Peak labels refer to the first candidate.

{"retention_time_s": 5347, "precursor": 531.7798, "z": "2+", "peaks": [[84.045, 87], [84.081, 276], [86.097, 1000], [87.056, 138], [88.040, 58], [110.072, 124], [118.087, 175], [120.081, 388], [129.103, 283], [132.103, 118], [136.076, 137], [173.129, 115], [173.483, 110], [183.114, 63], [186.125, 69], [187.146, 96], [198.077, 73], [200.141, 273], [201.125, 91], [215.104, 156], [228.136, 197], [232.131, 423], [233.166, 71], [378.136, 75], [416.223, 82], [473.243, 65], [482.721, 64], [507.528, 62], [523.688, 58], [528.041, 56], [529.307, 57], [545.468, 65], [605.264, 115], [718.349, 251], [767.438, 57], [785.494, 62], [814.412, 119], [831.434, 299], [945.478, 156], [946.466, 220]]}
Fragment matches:
118.087 → y1 +V
232.131 → y2 +N
228.136 → b2 +NL
605.264 → b5 +TEM(+15.99)
718.349 → b6 +L
831.434 → b7 +L
945.478 → b8 +N
215.104 → y2-17
767.438 → b7-64
814.412 → b7-17
87.056 → a1
200.141 → a2
378.136 → int(TEM(+15.99))
84.045 → immonium E-18
86.097 → immonium L/I
Top hit: NLTEM(+15.99)LLNV
Chance of being right: 95%
PTMs: oxidation on M5
Monoisotopic mass: 1061.5427 Da
Error: +2.2 ppm
Protein's organism: Homo sapiens
Residues the ladder does not order: N1-L2, T3-M5

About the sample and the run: The sample was sourced from Homo sapiens. Recorded for this sample: run type: fraction series; strain: SK-N-MC expressing HLA-A*02:01; material: cells; health: Ewing sarcoma; treatment: interferon gamma; dose: 100 IU/mL; time: 24 h; extract: HLA class I peptides (bb7.2 immunoprecipitation); fraction: 8. Peptides analyzed as is, no protease digest. Precursors were fragmented using HCD; instrument: Orbitrap Fusion.